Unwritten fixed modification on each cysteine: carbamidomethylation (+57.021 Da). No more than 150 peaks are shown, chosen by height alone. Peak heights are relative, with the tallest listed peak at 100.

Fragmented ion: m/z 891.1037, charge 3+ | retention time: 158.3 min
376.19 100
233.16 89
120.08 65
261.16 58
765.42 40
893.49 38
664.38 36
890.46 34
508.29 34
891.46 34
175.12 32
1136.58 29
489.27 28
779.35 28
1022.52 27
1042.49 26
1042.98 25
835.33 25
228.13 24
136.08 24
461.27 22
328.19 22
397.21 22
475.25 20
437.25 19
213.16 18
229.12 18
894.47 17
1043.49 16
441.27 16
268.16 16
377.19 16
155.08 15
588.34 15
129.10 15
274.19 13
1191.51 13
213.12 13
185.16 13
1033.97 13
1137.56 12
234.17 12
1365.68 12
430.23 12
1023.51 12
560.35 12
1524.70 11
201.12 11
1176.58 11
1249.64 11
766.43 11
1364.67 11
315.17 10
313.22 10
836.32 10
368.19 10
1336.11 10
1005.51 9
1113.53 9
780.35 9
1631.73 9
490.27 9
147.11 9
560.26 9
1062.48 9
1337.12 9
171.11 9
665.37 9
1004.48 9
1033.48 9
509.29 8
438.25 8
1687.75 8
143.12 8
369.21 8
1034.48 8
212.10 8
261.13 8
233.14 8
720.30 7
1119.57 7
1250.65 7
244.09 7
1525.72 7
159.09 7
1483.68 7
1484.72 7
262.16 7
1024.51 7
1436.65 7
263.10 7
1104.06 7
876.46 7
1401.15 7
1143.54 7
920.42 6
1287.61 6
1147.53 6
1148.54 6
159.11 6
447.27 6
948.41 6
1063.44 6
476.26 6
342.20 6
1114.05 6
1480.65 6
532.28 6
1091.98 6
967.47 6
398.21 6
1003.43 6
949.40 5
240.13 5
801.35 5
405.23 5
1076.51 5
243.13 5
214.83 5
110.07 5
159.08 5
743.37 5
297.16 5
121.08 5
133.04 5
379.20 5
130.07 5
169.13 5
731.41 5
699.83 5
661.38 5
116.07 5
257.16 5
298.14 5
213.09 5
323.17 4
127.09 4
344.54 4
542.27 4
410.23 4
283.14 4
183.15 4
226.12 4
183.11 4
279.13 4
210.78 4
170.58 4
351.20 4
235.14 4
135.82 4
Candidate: LFDLVPGLEYCDLNEQTGVAYVR [firm, 99%]
Formula: C120H183N29O38S
Precursor mass error: -4.0 ppm
Matched intensity: 58%
Bond coverage: 17 of 22
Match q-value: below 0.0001
Measured neutral mass: 2670.289 Da
Marked peaks:
y1: 175.12
y2: 274.19
y3: 437.25
y4: 508.29
y6: 664.38
y7: 765.42
y8: 893.49
y9: 1022.52
y10: 1136.58
y11: 1249.64
y12: 1364.67
y13: 1524.70
y14: 1687.75
y18^2: 1042.49
b2: 261.16
b3: 376.19
b4: 489.27
b5: 588.34
y2-NH3: 257.16
y8-NH3: 876.46
y9-NH3: 1005.51
y18-H2O^2: 1033.48
y18-NH3^2: 1033.97
a2: 233.16
a4: 461.27
int(PG-CO): 127.09
int(GL-CO): 143.12
int(PG): 155.08
int(TG): 159.08
int(GL): 171.11
int(LV-CO): 185.16
int(DL-CO): 201.12
int(LV): 213.16
int(LN): 228.13
int(DL): 229.12
int(LE): 243.13
int(NE): 244.09
int(FD): 263.10
int(PGL): 268.16
int(DLV): 328.19
int(PGLE): 397.21
int(FDLV): 475.25
int(PGLEYC): 720.30
immonium F: 120.08
immonium C(cam): 133.04
immonium Y: 136.08
immonium F isotope: 121.08
a2 isotope: 234.17
b2 isotope: 262.16
b3 isotope: 377.19
int(PGLE) isotope: 398.21
int(FDLV) isotope: 476.26
y4 isotope: 509.29
y18-NH3^2 isotope: 1034.48
y11 isotope: 1250.65
y12 isotope: 1365.68

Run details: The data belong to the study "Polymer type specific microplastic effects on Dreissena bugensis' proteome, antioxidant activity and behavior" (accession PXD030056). The biological material was derived from Dreissena rostriformis bugensis. The sample: material: digestive gland. Protease used: trypsin. Instrument used: Q Exactive HF-X.